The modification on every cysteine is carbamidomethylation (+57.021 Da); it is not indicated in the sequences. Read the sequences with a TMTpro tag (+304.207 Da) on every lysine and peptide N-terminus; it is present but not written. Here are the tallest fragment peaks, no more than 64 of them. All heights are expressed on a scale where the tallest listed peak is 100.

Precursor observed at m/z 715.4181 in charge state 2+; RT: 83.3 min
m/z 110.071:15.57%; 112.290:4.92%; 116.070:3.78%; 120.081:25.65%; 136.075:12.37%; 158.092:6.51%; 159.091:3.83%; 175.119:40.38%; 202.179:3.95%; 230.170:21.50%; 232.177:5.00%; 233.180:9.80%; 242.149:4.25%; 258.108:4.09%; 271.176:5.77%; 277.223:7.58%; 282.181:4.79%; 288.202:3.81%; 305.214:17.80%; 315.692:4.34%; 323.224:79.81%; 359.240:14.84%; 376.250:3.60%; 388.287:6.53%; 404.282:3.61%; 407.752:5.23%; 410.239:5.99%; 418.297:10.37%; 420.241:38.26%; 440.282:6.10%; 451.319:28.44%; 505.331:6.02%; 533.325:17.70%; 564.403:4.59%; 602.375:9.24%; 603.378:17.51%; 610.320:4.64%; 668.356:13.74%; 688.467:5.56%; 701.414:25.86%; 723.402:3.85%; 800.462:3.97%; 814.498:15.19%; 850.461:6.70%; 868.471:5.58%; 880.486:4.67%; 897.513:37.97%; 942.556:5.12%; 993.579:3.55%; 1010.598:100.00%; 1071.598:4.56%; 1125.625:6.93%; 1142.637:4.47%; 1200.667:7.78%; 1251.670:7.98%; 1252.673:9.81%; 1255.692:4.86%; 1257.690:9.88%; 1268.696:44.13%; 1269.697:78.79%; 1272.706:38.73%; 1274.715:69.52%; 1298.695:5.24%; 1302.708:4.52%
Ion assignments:
  158.092 y1-NH3
  175.119 y1
  271.176 y2-NH3
  282.181 LPA internal
  288.202 y2
  305.214 tag ion
  359.240 y3
  410.239 PALQ internal
  420.241 b1
  505.331 a2
  533.325 b2
  610.320 PALQEA internal
  701.414 b4
  800.462 y7
  814.498 b5
  880.486 y8-NH3
  897.513 y8
  942.556 b6
  993.579 y9-NH3
  1010.598 y9
  1071.598 b7
  1142.637 b8
Matches:
- DLPALQEALR: 99%
PTMs: only the fixed ones
Elemental formula: C57[13C]7H109N15[15N]2O19
Precursor error: -3.1 ppm
Explained intensity: 37%
Bonds covered: 9 of 9
From protein: V-type proton ATPase 116 kDa subunit a 3 (TCIRG1, Q13488)
Species: Homo sapiens

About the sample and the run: This one is from Homo sapiens. Digest: trypsin. The fragmentation method was HCD, and the measurements were made on Orbitrap Exploris 480.